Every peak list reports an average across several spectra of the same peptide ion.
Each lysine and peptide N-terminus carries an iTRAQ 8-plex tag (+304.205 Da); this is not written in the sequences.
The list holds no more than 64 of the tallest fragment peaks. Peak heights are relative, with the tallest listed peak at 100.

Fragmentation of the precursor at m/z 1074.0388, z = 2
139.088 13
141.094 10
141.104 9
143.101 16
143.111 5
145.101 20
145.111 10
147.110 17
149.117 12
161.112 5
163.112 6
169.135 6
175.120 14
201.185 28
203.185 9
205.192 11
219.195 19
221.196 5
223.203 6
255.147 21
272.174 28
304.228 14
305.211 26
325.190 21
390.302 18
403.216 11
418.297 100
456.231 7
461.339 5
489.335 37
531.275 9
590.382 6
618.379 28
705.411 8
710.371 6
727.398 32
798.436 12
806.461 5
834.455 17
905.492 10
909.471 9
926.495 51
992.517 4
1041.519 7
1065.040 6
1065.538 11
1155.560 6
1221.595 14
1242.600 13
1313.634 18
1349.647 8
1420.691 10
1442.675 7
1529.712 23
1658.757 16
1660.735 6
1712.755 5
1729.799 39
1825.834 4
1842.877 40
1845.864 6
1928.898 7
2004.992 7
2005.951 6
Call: LAESEASNDQAPVQMPR (high)
Modifications: only the fixed ones
Formula: C82[13C]7H147N26[15N]O32S
Calculated mass: 2146.0631 Da
Matched intensity: 69%
Bonds covered: 15 of 16
Stretches of unproven order: P12-V13
Ions assigned:
ion	m/z
y1	175.120
y2-17	255.147
y2	272.174
intact tag	305.211
internal-PVQ	325.190
a1	390.302
y3	403.216
b1	418.297
internal-PVQM	456.231
a2	461.339
b2	489.335
y4	531.275
a3	590.382
b3	618.379
b4	705.411
y6-17	710.371
y6	727.398
y7	798.436
a5	806.461
b5	834.455
b6	905.492
y8-17	909.471
y8	926.495
b7	992.517
y9	1041.519
precursor-18^2	1065.040
precursor-17^2	1065.538
y10	1155.560
b9	1221.595
y11	1242.600
y12	1313.634
b10	1349.647
b11	1420.691
y13	1442.675
y14	1529.712
y15	1658.757
y16-17	1712.755
y16	1729.799

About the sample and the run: The analysed material came from Escherichia coli. Fragment ions were generated by HCD.